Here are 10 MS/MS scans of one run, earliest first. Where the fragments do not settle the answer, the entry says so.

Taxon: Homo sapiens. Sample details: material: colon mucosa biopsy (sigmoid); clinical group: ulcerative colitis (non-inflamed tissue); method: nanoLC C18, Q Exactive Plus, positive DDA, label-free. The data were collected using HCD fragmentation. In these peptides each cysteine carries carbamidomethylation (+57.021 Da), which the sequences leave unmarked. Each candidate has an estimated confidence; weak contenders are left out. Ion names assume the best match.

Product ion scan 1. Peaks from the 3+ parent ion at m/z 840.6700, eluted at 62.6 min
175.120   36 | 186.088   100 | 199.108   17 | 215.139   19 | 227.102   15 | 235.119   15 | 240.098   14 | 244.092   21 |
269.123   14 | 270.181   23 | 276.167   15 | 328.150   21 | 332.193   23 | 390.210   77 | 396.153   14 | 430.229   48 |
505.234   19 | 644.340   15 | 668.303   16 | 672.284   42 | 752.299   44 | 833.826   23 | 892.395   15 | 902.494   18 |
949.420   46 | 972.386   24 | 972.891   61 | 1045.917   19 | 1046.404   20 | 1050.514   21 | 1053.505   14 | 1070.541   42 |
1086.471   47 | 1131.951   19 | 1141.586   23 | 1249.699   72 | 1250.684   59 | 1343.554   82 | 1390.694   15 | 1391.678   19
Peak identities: 175.120 y1 +R, 390.210 y4 +ASG, 505.234 y5 +D, 668.303 y6 +Y, 892.395 y8 +SH, 949.420 y9 +G, 1086.471 y10 +H, 1343.554 y12 +PC, 672.284 y12 2+, 752.299 y13 2+ +C, 833.826 y14 2+ +Y, 972.386 y17 2+ +GGY, 1045.917 y18 2+ +F, 1131.951 y20 2+ +GD, 186.088 b2 +AN, 240.098 b3-NH3, 244.092 AGD internal, 972.891 y17 2+ isotope
Leading candidate: ANAGDFGGYYCPCHGSHYDASGR picked at isotope +1, probability 0.90
Chemical formula: C106H143N33O36S2
Precursor neutral mass: 2518.988 Da (M+1 peak)

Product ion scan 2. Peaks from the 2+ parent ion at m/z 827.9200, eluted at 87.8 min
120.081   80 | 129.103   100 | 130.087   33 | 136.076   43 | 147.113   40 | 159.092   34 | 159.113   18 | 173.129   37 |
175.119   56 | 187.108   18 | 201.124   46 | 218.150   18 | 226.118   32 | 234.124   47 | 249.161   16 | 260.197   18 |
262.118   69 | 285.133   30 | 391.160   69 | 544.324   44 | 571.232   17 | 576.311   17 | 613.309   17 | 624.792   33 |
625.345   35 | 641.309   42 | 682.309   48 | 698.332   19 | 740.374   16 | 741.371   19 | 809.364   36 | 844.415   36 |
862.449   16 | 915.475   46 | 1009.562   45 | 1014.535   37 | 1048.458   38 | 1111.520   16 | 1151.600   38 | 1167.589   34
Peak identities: 147.113 y1 +K, 260.197 y2 +I, 544.324 y4 +HF, 915.475 y8, 1014.535 y9 +V, 1151.600 y10 +H, 576.311 y10 2+, 262.118 b2 +NF, 391.160 b3 +E, 641.309 b5 +LH, 740.374 b6 +V, 1111.520 b10, 624.792 b11 2+ +H, 698.332 b12 2+ +F, 129.103 y1-H2O, 130.087 y1-NH3, 234.124 a2, 613.309 a5, 285.133 HF internal, 120.081 F immonium
Leading candidate: NFELHVAQGDHFIK, probability 0.99
Chemical formula: C76H111N21O21
Organism: Homo sapiens
Precursor neutral mass: 1653.825 Da

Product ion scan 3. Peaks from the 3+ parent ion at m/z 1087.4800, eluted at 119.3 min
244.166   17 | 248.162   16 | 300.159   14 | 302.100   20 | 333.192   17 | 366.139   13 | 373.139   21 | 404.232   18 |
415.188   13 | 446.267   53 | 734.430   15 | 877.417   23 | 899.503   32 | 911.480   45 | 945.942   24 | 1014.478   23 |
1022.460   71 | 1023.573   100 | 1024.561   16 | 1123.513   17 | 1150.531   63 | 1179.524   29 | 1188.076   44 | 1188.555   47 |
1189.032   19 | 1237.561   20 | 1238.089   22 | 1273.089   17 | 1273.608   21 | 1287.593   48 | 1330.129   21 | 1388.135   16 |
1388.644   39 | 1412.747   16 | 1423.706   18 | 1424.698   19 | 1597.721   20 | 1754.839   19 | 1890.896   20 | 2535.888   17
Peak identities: 333.192 y3 +ASR, 404.232 y4 +A, 1022.460 y9, 1150.531 y10 +Q, 1287.593 y11 +H, 1597.721 y13 +FY, 877.417 y15 2+ +GV, 1890.896 y16 +H, 945.942 y16 2+, 1014.478 y17 2+ +H, 1123.513 y19 2+ +FA, 1237.561 y21 2+ +VE, 1273.089 y22 2+ +A, 1388.135 y24 2+ +DN[Deamidated], 373.139 b4, 1179.524 y20-NH3 2+, 300.159 ADL internal, 302.100 DAD internal, 415.188 DADL internal, 1388.644 y24 2+ isotope
Leading candidate: ADADLDN[Deamidated]AVEFAHHGVFYHQGQCCIAASR, probability 0.85; or ADADLDNAVEFAHHGVFYHQGQCCIAASR picked at isotope +1, probability 0.05
Chemical formula: C139H202N42O46S2
Organism: Homo sapiens
Precursor neutral mass: 3259.418 Da

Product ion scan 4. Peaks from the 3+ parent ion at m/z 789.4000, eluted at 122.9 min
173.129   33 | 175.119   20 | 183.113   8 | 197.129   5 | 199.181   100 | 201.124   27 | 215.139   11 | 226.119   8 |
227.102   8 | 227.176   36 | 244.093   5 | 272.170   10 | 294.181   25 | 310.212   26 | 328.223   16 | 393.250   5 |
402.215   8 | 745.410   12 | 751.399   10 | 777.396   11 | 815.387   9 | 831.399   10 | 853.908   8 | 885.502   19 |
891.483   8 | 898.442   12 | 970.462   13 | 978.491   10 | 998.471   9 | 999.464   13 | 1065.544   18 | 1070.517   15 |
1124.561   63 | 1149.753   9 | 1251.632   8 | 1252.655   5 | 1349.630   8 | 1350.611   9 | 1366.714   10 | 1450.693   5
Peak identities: 294.181 y2 +FK, 393.250 y3 +V, 197.129 y3 2+, 751.399 y6 +TQE, 1124.561 y9 +PEF, 1252.655 y10 +K, 1366.714 y11 +N, 970.462 y16 2+, 1070.517 y18 2+ +TV, 227.176 b2 +LI, 328.223 b3 +T, 853.908 y14-NH3 2+, 310.212 b3-H2O, 199.181 a2, 173.129 TV-CO internal, 183.113 TV-H2O internal, 201.124 TV internal, 215.139 IT internal, 227.102 PE internal, 244.093 DQ internal
Leading candidate: LITVTDQNDNKPEFTQEVFK, probability 0.90
Chemical formula: C105H164N26O36
Organism: Homo sapiens
Precursor neutral mass: 2365.178 Da

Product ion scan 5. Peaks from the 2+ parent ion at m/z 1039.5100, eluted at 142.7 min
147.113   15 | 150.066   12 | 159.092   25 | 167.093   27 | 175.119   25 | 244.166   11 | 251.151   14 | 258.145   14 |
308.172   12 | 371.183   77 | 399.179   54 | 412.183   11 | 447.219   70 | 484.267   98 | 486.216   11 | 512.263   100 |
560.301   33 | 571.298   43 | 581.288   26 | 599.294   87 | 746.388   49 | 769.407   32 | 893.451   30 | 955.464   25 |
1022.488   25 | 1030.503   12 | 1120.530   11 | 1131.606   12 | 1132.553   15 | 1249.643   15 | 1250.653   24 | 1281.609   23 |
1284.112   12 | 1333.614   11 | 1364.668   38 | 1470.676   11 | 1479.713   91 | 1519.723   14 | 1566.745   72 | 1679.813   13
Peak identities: 147.113 y1 +K, 447.219 y4 +GNE, 560.301 y5 +L, 746.388 y6 +W, 893.451 y7 +F, 1022.488 y8 +E, 1281.609 y11 +GTT, 1479.713 y13 +PT, 1566.745 y14 +S, 1679.813 y15 +L, 399.179 b4, 512.263 b5 +L, 599.294 b6 +S, 955.464 b10, 258.145 y2-H2O, 581.288 b6-H2O, 371.183 a4, 484.267 a5, 571.298 a6, 1030.503 parent-H2O 2+, 251.151 HL internal, 308.172 GHL internal, 159.092 W immonium
Leading candidate: GFGHLSPTGTTEFWLGNEK, probability 0.90
Chemical formula: C95H136N24O29
Organism: Homo sapiens
Precursor neutral mass: 2077.005 Da

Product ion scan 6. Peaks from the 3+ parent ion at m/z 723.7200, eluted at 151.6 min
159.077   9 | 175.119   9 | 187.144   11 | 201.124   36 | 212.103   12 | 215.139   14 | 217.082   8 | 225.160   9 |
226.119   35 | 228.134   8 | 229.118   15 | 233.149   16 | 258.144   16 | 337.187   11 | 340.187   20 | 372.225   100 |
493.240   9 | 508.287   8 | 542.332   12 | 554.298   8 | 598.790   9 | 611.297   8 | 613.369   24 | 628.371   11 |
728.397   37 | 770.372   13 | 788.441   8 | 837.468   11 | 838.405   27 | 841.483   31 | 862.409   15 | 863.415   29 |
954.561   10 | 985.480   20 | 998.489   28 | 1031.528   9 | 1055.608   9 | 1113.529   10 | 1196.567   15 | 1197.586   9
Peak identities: 372.225 y3 +PQK, 542.332 y5 +GL, 613.369 y6 +A, 728.397 y7 +D, 841.483 y8 +L, 954.561 y9 +L, 1055.608 y10 +T, 159.077 b2 +SA, 258.144 b3 +V, 508.287 b5 +IH, 838.405 b8 +SEN, 985.480 b9 +F, 493.240 b9 2+, 1113.529 b10 +Q, 1196.567 b11-H2O, 598.790 b11-H2O 2+, 187.144 TL-CO internal, 201.124 LD-CO internal, 215.139 TL internal, 217.082 SE internal, 226.119 PQ internal, 229.118 LD internal
Leading candidate: SAVIHSENFQTLLDAGLPQK picked at isotope +1, probability 0.90
Chemical formula: C96H154N26O31
Organism: Homo sapiens
Precursor neutral mass: 2168.138 Da (M+1 peak)

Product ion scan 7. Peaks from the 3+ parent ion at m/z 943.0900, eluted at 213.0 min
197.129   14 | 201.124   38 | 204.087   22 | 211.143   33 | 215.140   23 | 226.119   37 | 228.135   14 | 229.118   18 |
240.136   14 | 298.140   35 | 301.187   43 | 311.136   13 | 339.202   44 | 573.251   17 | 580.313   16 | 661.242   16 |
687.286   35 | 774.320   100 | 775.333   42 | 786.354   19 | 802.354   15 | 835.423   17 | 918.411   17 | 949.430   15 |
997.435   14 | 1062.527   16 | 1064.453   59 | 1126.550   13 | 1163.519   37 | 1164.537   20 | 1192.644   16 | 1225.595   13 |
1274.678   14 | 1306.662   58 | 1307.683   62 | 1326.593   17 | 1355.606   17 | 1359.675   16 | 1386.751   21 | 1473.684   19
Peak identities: 573.251 y5, 687.286 y6 +N, 786.354 y7 +V, 949.430 y8 +Y, 1064.453 y9 +D, 1163.519 y10 +V, 1326.593 y11 +Y, 661.242 b5, 774.320 b6 +I, 201.124 y2-H2O, 997.435 b9-H2O
Leading candidate: YDNMHIPGSPLQ[Deamidated]FYVDYVNCGHVT, probability 0.70; or YDNMHIPGSPLQFYVDYVNCGHVT picked at isotope +1, probability 0.20
Organism: Homo sapiens
Precursor neutral mass: 2826.248 Da

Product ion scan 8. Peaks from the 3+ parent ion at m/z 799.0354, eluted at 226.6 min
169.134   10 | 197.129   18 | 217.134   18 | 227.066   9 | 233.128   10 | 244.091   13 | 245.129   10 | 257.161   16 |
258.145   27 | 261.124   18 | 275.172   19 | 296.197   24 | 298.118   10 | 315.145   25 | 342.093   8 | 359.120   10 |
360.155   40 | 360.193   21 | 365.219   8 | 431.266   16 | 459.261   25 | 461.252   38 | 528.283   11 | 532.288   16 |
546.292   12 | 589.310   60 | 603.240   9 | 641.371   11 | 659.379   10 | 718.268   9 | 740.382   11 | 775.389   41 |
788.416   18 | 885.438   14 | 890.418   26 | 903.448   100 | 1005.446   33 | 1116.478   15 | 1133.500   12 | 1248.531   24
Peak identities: 275.172 y2 +QK, 461.252 y3 +W, 532.288 y4 +A, 589.310 y5 +G, 775.389 y6 +W, 890.418 y7 +D, 1005.446 y8 +D, 1133.500 y9 +Q, 1248.531 y10 +D, 261.124 b2 +YP, 360.193 b3 +V, 459.261 b4 +V, 546.292 b5 +S, 659.379 b6 +I, 788.416 b7 +E, 903.448 b8 +D, 257.161 y2-H2O, 258.145 y2-NH3, 1116.478 y9-NH3, 528.283 b5-H2O, 641.371 b6-H2O, 885.438 b8-H2O, 233.128 a2, 431.266 a4, 169.134 PV-CO internal, 197.129 PV internal, 217.134 PF-CO internal, 244.091 DQ internal, 245.129 PF internal, 296.197 PVV internal, 315.145 WQ internal, 359.120 DQD internal, 360.155 DPF internal, 603.240 PFDQD internal, 718.268 PFDQDD internal
Leading candidate: YPVVSIEDPFDQDDWGAWQK, probability 0.99
Chemical formula: C111H151N25O35
Organism: Homo sapiens
Precursor neutral mass: 2394.084 Da

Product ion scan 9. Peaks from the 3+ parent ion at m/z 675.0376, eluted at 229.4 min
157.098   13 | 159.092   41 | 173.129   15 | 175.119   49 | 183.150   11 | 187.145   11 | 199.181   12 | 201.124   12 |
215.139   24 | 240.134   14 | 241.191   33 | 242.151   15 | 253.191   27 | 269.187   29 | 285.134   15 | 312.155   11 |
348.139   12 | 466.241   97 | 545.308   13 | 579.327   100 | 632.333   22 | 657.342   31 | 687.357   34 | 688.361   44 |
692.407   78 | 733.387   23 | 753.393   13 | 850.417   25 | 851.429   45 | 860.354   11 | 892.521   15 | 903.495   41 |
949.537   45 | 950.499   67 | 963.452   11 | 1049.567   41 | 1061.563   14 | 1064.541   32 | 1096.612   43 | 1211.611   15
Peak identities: 175.119 y1 +R, 466.241 y4 +GYA, 579.327 y5 +I, 692.407 y6 +I, 892.521 y8 +SL, 949.537 y9 +G, 1096.612 y10 +F, 157.098 b2 +GV, 242.151 AGI internal
Leading candidate: GVAGSGAGIGTVFGSLIIGYAR, probability 0.90
Chemical formula: C91H147N25O27
Precursor neutral mass: 2022.091 Da

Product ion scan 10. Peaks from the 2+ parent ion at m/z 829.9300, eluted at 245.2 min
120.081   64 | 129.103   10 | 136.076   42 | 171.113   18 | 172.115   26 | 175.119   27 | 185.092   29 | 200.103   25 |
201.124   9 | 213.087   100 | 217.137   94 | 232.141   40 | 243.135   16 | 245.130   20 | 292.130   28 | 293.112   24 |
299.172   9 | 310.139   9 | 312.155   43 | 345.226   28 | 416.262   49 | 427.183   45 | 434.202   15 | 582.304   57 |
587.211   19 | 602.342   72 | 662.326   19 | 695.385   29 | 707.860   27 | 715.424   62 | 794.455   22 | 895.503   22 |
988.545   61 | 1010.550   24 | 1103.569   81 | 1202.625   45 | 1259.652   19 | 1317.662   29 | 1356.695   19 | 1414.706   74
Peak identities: 175.119 y1 +R, 232.141 y2 +G, 345.226 y3 +I, 416.262 y4 +A, 602.342 y5 +W, 715.424 y6 +L, 988.545 y8 +CL, 1103.569 y9 +D, 1202.625 y10 +V, 1317.662 y11 +D, 1414.706 y12 +P, 707.860 y12 2+, 245.130 b2 +MI, 217.137 a2, 171.113 IG internal, 185.092 PD-CO internal, 213.087 PD internal, 312.155 PDV internal, 427.183 PDVD internal, 587.211 PDVDC internal
Leading candidate: MIPDVDCLLWAIGR, probability 0.90
Chemical formula: C74H119N19O20S2
Organism: Homo sapiens
Precursor neutral mass: 1657.845 Da